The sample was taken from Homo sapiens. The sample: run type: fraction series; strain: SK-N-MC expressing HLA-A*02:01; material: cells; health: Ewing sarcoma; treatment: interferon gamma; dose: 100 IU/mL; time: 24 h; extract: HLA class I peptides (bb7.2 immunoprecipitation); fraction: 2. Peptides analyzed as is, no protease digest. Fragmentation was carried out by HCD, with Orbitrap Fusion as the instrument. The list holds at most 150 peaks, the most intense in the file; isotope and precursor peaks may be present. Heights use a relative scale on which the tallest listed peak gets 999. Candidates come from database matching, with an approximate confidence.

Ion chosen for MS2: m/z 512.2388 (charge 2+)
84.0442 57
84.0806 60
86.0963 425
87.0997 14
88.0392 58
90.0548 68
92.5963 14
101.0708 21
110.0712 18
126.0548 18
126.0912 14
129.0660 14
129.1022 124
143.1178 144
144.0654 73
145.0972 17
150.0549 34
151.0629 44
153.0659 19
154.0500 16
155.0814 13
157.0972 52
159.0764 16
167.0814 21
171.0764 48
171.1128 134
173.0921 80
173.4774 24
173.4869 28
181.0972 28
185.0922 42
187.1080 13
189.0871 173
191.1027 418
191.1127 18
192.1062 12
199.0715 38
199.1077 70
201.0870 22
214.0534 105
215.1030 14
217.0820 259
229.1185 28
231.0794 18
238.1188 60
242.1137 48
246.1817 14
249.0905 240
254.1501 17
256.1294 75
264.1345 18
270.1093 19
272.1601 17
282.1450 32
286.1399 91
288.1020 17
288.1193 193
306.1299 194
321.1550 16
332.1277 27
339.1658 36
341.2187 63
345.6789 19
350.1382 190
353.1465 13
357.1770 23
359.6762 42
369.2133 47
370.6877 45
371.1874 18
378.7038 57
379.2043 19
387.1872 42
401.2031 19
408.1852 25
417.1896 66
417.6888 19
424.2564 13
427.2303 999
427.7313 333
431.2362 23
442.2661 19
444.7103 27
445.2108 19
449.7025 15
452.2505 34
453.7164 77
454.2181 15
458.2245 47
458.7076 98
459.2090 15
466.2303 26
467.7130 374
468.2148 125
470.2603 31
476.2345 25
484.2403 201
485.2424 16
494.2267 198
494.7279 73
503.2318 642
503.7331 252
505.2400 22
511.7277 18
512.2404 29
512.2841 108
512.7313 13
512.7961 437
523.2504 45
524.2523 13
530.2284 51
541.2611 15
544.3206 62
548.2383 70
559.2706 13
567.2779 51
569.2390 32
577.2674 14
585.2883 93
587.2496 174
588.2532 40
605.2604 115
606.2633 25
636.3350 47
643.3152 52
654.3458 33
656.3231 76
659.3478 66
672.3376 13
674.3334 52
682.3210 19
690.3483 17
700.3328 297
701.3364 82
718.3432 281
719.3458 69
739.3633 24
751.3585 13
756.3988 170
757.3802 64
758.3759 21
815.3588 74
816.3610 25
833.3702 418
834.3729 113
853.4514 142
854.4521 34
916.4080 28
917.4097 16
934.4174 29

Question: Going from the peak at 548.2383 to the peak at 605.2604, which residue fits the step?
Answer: The spacing comes out at 57.0221. That corresponds to glycine (G), residue mass 57.0215.

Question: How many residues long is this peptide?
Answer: 10 residues long.

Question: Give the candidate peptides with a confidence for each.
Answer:
#1 TM[Oxidation]TPTGIDTA | near certain, 99%

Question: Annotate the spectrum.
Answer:
- imm L/I, 86.0963
- imm L/I iso1, 87.0997
- imm D, 88.0392
- y1, 90.0548
- int. GI-CO, 143.1178
- int. TG, 159.0764
- int. GI, 171.1128
- y2-H2O, 173.0921
- int. TP-H2O, 181.0972
- b2-CH4SO, 185.0922
- int. DT-CO, 189.0871
- y2, 191.1027
- y2 iso1, 192.1062
- int. DT-H2O, 199.0715
- int. TP, 199.1077
- int. DT, 217.0820
- int. ID, 229.1185
- b2-H2O, 231.0794
- int. PTG-H2O, 238.1188
- b2, 249.0905
- int. TGI-H2O, 254.1501
- int. PTG, 256.1294
- int. TGI, 272.1601
- b3-CH4SO, 286.1399
- y3-H2O, 288.1193
- y3, 306.1299
- b3-H2O, 332.1277
- b3, 350.1382
- int. TPTG, 357.1770
- int. PTGI, 369.2133
- int. TGID, 387.1872
- y4-H2O, 401.2031
- y5-H2O, 458.2245
- y5, 476.2345
- b5-CH4SO, 484.2403
- b5-CH4SO iso1, 485.2424
- precursor-H2O^2, 503.2318
- precursor-H2O^2 iso1, 503.7331
- precursor^2, 512.2404
- b5-H2O, 530.2284
- b6-CH4SO, 541.2611
- b5, 548.2383
- y6-H2O, 559.2706
- a6, 577.2674
- int. PTGIDT, 585.2883
- b6-H2O, 587.2496
- b6-H2O iso1, 588.2532
- b6, 605.2604
- b6 iso1, 606.2633
- b7-CH4SO, 654.3458
- y7-H2O, 656.3231
- y7, 674.3334
- a7, 690.3483
- b7-H2O, 700.3328
- b7-H2O iso1, 701.3364
- b7, 718.3432
- b7 iso1, 719.3458
- b8-H2O, 815.3588
- b8-H2O iso1, 816.3610
- b8, 833.3702
- b8 iso1, 834.3729
- b9-H2O, 916.4080
- b9-H2O iso1, 917.4097
- b9, 934.4174

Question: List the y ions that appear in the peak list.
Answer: y1, y2, y3, y5 and y7.

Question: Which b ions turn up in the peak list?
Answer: b2, b3, b5, b6, b7, b8 and b9.

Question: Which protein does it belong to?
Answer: Synergin gamma (SYNRG, Q9UMZ2), residues 310 to 319.

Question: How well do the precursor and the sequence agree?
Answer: Since the calculated m/z is 512.2368, the error works out to +3.9 ppm.